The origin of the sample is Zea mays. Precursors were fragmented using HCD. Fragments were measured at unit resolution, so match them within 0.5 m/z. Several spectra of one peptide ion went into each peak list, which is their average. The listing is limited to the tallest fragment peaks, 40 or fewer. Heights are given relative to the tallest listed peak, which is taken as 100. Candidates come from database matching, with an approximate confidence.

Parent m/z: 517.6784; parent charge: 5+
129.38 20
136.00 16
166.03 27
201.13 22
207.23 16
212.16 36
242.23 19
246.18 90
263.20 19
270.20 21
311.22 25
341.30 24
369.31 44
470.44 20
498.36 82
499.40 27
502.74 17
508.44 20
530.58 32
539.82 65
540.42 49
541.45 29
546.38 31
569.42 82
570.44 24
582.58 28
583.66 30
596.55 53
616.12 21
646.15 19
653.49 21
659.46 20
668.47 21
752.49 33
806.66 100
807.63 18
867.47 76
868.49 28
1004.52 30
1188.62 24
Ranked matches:
#1 RIVEAVAPHPNVIALHDVYEDAR, probability 99%
Mods: none
Elemental formula: C115H182N34O34
Explained intensity: 60%
Order not fixed by the main ion series: R1-I2, P8-H9, P10-I13, A14-L15, Y19-D21, A22-R23
Explained peaks:
ion	m/z
y2	246.18
y5	653.49
y6	752.49
y7	867.47
y8	1004.52
y8++	502.74
y10	1188.62
y14++	806.66
y16+++	616.12
b2	270.20
b3	369.31
b4	498.36
b5	569.42
b6	668.47
a2	242.23
a3	341.30
a4	470.44
y15+++ or b11-H2O++	583.66
b4 iso1	499.40
b5 iso1	570.44
y7 iso1	868.49